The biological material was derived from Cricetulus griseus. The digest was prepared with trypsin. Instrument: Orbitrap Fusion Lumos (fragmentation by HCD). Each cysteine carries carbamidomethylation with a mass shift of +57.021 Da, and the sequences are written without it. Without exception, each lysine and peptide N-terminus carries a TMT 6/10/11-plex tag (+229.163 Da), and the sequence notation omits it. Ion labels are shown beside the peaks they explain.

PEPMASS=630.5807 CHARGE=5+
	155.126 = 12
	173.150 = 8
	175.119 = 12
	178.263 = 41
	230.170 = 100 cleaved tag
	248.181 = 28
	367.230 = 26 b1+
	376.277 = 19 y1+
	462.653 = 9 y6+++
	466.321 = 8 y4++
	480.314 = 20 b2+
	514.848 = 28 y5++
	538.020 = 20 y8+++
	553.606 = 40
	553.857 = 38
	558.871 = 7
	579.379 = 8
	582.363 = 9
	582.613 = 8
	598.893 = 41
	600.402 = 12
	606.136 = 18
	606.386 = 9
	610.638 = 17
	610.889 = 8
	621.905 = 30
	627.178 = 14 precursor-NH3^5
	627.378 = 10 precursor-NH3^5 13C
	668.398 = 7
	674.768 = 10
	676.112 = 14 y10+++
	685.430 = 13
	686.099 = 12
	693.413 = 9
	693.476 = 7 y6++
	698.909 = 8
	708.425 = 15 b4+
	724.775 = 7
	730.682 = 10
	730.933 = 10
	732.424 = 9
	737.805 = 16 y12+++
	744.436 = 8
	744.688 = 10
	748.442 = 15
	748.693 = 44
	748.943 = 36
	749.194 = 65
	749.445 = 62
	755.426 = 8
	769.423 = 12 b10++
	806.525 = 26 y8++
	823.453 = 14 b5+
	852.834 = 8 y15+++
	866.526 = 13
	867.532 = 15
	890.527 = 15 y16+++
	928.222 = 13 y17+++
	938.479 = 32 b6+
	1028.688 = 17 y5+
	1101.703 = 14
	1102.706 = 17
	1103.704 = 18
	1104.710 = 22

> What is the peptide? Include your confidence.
{"HLLDDDGQGKPEKPPTKK": 0.99}

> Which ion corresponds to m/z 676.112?
mz=676.112; ion=y10+++; description=the last 10 residues (GKPEKPPTKK), charge 3+

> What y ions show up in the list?
y1, y4, y5, y6, y8, y10, y12, y15, y16 and y17.

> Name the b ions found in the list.
b1, b2, b4, b5, b6 and b10.